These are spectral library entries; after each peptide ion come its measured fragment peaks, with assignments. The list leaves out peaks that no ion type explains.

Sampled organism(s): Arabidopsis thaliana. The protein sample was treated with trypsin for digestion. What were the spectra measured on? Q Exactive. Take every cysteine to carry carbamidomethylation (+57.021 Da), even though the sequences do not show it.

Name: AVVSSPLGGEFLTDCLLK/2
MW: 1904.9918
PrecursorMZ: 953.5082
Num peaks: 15
426.2402 5 b5-H2O
648.3442 3 y5
731.8859 29 y13++
749.3839 9 y6
775.4020 6 y14++
862.4741 4 y7
1009.5364 10 y8
1121.5680 5 y9-NH3
1195.6077 13 y10
1252.6249 44 y11
1258.6566 4 b13
1365.7048 9 y12
1462.7686 100 y13
1549.8002 12 y14
1636.8217 28 y15
Probability: 99%

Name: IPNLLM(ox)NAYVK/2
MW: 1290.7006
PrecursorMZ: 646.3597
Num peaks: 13
325.1838 35 b3
438.2689 11 b4
557.8129 24 y10-CH4SO++
581.3033 11 y10-NH3++
589.8160 100 y10++
594.3267 15 y5
677.3645 16 y6-CH4SO
741.3457 34 y6
854.4457 37 y7
903.5236 19 y8-CH4SO
967.5256 29 y8
1081.5753 46 y9
1178.6124 20 y10
Probability: 99%